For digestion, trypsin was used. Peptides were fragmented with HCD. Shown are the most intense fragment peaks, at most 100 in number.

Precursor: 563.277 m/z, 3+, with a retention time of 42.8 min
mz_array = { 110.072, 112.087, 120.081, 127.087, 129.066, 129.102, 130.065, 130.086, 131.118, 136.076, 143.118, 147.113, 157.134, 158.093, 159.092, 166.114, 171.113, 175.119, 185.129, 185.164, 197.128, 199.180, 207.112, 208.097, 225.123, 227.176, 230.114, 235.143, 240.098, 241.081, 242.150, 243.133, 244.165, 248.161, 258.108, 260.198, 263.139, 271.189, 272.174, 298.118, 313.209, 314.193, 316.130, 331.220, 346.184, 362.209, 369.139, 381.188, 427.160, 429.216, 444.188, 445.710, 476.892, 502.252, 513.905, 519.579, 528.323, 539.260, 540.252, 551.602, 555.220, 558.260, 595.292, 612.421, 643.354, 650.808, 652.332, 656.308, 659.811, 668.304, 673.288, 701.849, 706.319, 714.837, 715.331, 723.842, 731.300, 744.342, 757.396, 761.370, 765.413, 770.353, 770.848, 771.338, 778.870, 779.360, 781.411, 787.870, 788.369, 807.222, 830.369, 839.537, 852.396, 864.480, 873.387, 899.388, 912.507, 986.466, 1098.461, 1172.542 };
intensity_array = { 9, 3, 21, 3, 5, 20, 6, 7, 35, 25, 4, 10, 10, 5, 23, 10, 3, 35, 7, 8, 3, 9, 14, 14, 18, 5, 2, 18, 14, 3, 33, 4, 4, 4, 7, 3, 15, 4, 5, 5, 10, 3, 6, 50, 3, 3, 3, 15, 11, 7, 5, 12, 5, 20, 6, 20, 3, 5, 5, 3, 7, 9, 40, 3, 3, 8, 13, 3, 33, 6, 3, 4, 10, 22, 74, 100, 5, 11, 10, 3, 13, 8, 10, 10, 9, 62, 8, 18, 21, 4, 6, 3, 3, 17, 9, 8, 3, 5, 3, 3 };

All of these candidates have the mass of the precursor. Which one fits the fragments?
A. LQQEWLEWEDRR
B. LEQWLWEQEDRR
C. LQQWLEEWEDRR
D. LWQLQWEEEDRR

Select A (LQQEWLEWEDRR).

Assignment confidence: 0.99
Peak identities: 112.087 (immonium R-NH3); 158.093 (y1-NH3); 159.092 (immonium W); 166.114 (y2 2+); 175.119 (y1); 225.123 (b2-NH3); 230.114 (internal QE-CO); 240.098 (internal QE-H2O); 242.150 (b2); 243.133 (internal LE); 258.108 (internal QE); 298.118 (internal EW-H2O); 313.209 (y2-H2O); 314.193 (y2-NH3); 316.130 (internal EW); 331.220 (y2); 381.188 (y5 2+); 429.216 (y3-NH3); 444.188 (internal QEW); 445.710 (y6 2+); 502.252 (y7 2+); 558.260 (y4-NH3); 595.292 (y8 2+); 650.808 (y9-H2O 2+); 659.811 (y9 2+); 668.304 (b5-NH3); 714.837 (y10-H2O 2+); 715.331 (y10-NH3 2+); 723.842 (y10 2+); 744.342 (y5-NH3); 761.370 (y5); 778.870 (y11-H2O 2+); 779.360 (y11-NH3 2+); 787.870 (y11 2+); 788.369 (y11 2+ isotope); 873.387 (y6-NH3); 986.466 (y7-NH3); 1172.542 (y8-NH3)